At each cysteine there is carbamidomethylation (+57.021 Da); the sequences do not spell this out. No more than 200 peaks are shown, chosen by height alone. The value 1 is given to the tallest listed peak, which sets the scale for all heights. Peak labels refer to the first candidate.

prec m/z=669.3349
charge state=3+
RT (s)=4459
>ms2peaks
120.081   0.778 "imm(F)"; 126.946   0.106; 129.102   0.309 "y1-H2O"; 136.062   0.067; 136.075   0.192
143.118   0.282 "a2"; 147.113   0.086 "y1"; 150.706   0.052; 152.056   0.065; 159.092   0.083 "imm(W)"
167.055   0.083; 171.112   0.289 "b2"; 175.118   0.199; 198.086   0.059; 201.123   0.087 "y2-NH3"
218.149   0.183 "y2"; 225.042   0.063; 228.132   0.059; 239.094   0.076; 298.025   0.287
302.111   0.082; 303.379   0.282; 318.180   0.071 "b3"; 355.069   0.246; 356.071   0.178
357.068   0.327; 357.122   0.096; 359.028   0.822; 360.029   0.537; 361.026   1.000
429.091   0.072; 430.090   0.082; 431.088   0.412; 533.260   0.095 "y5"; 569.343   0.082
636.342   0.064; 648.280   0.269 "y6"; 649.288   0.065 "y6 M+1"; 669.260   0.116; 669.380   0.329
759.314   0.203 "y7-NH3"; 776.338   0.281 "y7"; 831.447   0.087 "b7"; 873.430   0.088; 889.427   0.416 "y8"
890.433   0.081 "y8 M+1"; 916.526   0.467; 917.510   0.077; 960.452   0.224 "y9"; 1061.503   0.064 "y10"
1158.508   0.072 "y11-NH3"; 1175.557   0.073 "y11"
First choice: VAFVDWINTALQDDAEAK (0.99)
Chemical formula: C90H136N22O30
Precursor error: +1.8 ppm
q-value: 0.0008
Taxon: Stylophora pistillata
Order not shown by the fragments: V1-A2, V4-I7, D14-E16

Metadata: The sample was sourced from Stylophora pistillata. Sample details: material: whole body tissue; treatment: seawater pCO2 ~940 ppm; time: 62 days; medium: seawater at 28 C; method: Q Exactive HF, label-free. The digest was prepared with trypsin. Frag. method: HCD.